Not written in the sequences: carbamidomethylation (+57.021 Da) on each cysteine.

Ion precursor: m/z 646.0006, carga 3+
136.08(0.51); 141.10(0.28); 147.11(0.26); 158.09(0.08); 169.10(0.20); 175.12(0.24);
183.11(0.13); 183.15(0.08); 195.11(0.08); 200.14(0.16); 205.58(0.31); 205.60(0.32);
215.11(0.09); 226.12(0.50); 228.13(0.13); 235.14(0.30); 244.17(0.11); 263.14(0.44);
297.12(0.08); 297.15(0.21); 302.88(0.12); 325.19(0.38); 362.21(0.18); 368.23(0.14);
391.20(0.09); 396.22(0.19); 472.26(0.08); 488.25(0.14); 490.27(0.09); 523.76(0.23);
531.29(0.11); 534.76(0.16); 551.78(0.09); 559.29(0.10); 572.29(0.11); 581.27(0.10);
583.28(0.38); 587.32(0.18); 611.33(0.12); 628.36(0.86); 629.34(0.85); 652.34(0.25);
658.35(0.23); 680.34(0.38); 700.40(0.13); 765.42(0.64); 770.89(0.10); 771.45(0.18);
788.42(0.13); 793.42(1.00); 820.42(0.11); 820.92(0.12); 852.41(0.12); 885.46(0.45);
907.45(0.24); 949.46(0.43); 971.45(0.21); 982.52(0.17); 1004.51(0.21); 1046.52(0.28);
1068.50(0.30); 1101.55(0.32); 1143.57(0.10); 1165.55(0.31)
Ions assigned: no ion series assigned
Putative peptide: none found

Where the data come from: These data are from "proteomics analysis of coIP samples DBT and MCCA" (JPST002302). Sample organism: Mus musculus. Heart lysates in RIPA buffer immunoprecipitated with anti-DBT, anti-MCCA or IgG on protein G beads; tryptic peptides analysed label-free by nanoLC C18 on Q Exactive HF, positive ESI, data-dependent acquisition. Recorded for this sample: genotype: wild type; treatment: IgG control pull-down. The protein sample was treated with trypsin for digestion. These are HCD spectra.